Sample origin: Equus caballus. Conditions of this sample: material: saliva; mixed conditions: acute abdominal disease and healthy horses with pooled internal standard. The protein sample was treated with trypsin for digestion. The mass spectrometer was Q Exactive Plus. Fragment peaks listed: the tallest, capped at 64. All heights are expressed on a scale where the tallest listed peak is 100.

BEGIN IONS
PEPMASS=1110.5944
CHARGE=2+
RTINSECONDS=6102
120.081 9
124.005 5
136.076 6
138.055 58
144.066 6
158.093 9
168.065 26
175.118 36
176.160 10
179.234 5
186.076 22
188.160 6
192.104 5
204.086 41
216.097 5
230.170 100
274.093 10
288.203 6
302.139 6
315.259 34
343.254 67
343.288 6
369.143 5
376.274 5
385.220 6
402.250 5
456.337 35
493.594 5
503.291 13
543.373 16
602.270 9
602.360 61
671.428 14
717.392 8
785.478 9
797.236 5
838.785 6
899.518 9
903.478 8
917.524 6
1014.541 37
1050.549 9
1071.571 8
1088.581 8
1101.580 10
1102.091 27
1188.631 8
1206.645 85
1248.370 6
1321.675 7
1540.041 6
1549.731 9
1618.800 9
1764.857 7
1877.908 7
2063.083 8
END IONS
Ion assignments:
intact tag	230.170
y11	1206.645
b1	343.254
y5	602.360
b7	1014.541
y1	175.118
b2	456.337
a1	315.259
parent-NH3++	1102.091
b3	543.373
b4	671.428
y4	503.291
parent-H2O++	1101.580
imm(F)	120.081
b6	899.518
y1-NH3	158.093
y14	1549.731
y9	1050.549
b13	1618.800
b5	785.478
y8	903.478
y11-H2O	1188.631
y6	717.392
b8	1071.571
y12	1321.675
y16	1764.857
y17	1877.908
y3-NH3	385.220
y2	288.203
y3	402.250
int SQ	216.097
Potential peptides:
- (tmt)-ILSQNNN(deam)GVFSVDVTNLR (very strong, 99%)
Modified residues: a TMT 6/10/11-plex tag on the N-terminus and deamidation on N7
Monoisotopic mass: 2219.1749 Da
Intensity explained: 70%
Observed mass: 2219.174 Da
Order not shown by the fragments: S11-V12